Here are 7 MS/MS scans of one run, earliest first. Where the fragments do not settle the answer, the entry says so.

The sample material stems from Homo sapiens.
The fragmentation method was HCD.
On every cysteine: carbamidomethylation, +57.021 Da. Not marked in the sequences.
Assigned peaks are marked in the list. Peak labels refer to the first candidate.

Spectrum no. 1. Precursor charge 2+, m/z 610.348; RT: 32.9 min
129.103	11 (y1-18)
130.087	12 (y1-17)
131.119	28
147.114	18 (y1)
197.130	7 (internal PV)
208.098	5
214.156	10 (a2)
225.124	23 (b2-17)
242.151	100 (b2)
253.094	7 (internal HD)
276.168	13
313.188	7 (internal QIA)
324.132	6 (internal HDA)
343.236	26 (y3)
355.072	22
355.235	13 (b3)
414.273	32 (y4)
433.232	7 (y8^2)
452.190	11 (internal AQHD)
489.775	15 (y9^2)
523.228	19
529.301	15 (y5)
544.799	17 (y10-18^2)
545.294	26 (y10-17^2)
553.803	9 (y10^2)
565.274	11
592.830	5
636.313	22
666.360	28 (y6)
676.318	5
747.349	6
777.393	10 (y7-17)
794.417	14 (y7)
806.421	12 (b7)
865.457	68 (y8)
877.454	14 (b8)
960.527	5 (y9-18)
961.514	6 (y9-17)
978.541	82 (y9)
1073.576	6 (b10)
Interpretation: IQIAQHDAPVK
Confidence: high, 99%
PTMs: none
Bond coverage: 9 of 10
Neutral mass: 1218.681 Da
Residues the ladder does not order: P9-V10

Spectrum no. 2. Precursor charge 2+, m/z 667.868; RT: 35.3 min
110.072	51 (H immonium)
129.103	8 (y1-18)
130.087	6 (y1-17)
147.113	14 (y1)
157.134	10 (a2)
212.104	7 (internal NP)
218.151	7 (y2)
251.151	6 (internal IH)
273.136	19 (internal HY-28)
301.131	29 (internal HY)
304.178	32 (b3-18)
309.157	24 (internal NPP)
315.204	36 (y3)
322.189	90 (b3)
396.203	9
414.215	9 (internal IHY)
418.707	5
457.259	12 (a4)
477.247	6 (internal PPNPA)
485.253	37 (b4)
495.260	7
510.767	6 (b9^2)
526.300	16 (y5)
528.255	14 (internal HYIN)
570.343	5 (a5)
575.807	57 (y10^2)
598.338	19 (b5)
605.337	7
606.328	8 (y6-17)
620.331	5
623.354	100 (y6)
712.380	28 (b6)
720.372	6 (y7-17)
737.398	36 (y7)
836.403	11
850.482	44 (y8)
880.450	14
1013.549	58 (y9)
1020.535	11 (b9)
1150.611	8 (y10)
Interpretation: AIHYINPPNPAK
Confidence: high, 99%
PTMs: none
Bond coverage: 9 of 11
Neutral mass: 1333.721 Da
Residues the ladder does not order: A1-I2, P8-N9

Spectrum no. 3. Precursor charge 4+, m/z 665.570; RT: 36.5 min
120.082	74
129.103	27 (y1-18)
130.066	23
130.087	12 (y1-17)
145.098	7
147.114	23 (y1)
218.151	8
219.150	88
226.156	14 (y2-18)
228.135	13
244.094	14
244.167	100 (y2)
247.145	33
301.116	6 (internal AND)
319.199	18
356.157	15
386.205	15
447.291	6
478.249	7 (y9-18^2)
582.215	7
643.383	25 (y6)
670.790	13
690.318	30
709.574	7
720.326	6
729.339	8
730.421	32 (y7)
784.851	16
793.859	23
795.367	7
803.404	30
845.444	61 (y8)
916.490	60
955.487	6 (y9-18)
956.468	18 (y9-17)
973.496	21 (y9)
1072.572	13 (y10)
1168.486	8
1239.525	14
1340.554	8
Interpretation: [Acetyl]-IAGSWANDVRCWEVQDSGQTIPK
Confidence: fairly high, 90%
PTMs: acetylation on the N-terminus
Bond coverage: 7 of 22
Neutral mass: 2658.251 Da
Residues the ladder does not order: I1-E13, G18-I21

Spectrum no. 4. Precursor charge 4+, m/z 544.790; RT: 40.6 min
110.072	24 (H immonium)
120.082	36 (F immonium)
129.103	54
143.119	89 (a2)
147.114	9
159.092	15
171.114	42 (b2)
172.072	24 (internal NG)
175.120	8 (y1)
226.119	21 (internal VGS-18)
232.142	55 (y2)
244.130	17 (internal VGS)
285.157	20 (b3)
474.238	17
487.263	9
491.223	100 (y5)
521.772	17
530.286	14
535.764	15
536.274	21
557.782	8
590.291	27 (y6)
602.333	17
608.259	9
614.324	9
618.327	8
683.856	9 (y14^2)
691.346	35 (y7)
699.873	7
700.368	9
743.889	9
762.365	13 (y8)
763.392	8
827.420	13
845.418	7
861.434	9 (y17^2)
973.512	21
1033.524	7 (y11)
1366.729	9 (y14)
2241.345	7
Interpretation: AVNGIAFHPVHGTLATVGSDGR
Confidence: high, 99%
PTMs: none
Bond coverage: 11 of 21
Neutral mass: 2175.131 Da
Residues the ladder does not order: A1-V2, G4-I5, A6-H8, P9-H11, G12-L14, G18-D20

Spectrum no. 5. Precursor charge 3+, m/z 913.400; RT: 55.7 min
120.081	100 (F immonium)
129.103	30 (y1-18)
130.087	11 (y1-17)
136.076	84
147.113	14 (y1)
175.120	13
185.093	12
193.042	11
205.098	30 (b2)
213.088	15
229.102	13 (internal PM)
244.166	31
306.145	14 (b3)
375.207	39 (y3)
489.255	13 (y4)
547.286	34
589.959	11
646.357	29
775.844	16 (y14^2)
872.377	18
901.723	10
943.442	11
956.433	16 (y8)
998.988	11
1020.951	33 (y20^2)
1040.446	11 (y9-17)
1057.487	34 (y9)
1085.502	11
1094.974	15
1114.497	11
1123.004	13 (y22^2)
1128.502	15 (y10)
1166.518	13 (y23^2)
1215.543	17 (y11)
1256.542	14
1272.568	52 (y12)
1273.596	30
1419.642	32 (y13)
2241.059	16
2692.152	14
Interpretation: FGTTSGFGTSGTSMFGSATTDNHNPMK
Confidence: high, 99%
PTMs: none
Bond coverage: 15 of 26
Neutral mass: 2737.178 Da
Residues the ladder does not order: F1-G2, G6-F7, G8-S13, T20-H23, P25-M26

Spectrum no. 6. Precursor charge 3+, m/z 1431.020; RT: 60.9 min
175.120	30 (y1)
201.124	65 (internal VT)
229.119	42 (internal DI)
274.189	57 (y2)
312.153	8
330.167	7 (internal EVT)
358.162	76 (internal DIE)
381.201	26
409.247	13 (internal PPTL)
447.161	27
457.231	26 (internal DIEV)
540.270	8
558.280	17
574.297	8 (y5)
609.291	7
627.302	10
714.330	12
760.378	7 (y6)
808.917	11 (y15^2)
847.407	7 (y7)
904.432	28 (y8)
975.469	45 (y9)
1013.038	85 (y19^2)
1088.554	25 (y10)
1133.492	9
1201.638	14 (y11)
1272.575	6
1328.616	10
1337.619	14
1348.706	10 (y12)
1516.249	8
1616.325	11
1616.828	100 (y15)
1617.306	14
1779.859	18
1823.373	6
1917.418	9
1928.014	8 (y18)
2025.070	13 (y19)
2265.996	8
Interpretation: PMKDIEVTSSPDDSIGCLSFSPPTLPGNFLIAGSWANDVR
Confidence: fairly high, 90%
PTMs: only the fixed ones
Bond coverage: 13 of 39
Neutral mass: 4290.038 Da
Residues the ladder does not order: P1-S21, P23-L25, P26-N28, A36-D38

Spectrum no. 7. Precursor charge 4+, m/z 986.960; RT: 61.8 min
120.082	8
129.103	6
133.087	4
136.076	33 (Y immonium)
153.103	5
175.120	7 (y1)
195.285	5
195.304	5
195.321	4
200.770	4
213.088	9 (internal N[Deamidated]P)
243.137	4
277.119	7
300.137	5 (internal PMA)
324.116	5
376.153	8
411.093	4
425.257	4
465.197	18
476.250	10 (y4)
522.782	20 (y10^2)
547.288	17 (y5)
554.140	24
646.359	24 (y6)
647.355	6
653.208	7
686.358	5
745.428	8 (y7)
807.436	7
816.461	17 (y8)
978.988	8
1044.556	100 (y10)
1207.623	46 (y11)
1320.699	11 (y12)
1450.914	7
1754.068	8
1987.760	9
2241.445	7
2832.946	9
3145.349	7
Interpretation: DTRSSN[Deamidated]PMMVLQLPERCYCADVIYPMAVVATAER
Confidence: very low, 35%
Lower-ranked matches: DTRSSNPMMVLQLPERCYCADVIYPMAVVATAER picked at isotope +1 (very low, 30%); DTRSSNPMMVLQ[Deamidated]LPERCYCADVIYPMAVVATAER (very low, 20%)
Neutral mass: 3943.811 Da